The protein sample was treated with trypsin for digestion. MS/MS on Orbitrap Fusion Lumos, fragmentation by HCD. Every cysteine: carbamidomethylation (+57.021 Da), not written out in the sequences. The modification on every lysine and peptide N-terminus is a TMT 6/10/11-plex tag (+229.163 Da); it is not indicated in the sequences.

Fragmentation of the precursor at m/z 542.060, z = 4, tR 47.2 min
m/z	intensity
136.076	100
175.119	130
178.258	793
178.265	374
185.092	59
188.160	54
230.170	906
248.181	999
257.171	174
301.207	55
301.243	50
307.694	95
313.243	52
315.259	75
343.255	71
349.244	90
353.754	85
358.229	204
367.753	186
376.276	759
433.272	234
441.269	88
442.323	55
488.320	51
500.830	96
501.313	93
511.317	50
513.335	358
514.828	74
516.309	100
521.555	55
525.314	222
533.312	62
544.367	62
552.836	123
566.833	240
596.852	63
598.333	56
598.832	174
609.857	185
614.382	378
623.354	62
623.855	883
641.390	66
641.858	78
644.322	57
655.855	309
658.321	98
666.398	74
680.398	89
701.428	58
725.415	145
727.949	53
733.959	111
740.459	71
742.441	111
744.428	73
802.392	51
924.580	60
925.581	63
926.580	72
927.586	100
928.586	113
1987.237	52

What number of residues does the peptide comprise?
Peptide length = 12 residues.

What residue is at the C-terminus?
Lysine [K].

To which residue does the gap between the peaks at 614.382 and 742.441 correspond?
Gap of 128.059 observed, consistent with residue mass 128.059 for glutamine (Q).

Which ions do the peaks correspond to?
ion	m/z
y(1)	376.28
y(2)	513.34
y(2)^2	257.17
y(3)	614.38
y(3)^2	307.69
y(4)	742.44
b(2)^2	367.75
b(3)^2	433.27
b(5)^2	525.31
b(6)^2	598.83
b(7)^2	655.86
y(4)-NH3	725.42
b(5)-H2O^2	516.31
a(1)	349.24
whole tag	230.17

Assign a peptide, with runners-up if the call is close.
FKMPSM(+15.99)NIQTHK
Posterior probability: 85%
Other possibilities: FKM(+15.99)PSMNIQTHK, probability 15%
The peaks do not settle the modification site.

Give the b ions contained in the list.
b2, b3, b5, b6 and b7.

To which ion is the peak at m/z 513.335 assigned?
The ion y(2) gives the peak at m/z 513.335; it corresponds to the last 2 residues (HK), charge 1+.

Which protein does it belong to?
Neuroblast differentiation-associated protein AHNAK isoform X20 (Ahnak, A0A9J7GVT0), residues 1691 to 1702.